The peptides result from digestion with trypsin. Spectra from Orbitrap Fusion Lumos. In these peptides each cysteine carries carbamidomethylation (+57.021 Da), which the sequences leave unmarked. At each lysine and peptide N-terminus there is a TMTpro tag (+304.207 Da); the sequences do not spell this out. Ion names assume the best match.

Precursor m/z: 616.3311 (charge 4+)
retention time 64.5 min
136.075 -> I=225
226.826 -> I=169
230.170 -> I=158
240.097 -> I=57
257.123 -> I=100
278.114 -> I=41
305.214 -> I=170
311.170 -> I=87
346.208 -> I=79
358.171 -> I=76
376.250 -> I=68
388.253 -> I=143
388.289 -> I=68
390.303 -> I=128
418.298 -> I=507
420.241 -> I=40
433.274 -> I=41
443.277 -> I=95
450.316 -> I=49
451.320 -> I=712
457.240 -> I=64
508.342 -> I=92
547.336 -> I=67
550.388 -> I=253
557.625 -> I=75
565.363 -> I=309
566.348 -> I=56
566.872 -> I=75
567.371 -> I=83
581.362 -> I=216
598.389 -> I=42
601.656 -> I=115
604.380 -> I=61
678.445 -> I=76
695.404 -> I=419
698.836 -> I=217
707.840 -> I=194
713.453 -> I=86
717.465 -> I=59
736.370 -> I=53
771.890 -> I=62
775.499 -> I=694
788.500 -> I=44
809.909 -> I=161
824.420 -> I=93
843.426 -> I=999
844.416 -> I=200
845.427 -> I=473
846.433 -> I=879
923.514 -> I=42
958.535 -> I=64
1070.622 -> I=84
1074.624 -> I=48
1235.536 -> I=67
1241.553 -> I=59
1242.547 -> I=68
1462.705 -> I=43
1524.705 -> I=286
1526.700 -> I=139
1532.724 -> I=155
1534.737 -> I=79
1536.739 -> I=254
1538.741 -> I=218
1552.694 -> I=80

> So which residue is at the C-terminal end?
K (lysine).

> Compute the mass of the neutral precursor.
Subtract 1.00728 from the m/z and multiply the result by 4: 2461.295 Da.

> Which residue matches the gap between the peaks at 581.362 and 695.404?
For a gap of 114.042, the match is asparagine (N), with residue mass 114.043.

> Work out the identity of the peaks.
{"451.320": "y1 +K", "550.388": "y2 +V", "713.453": "y3 +Y", "958.535": "y5 +NM", "418.298": "b1 +I", "581.362": "b2 +Y", "695.404": "b3 +N", "923.514": "b5 +LD", "809.909": "b11²⁺", "390.303": "a1", "136.075": "Imm-Y", "305.214": "tag ion"}

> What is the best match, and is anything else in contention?
IYNLDNTQTHNMYVK [0.99]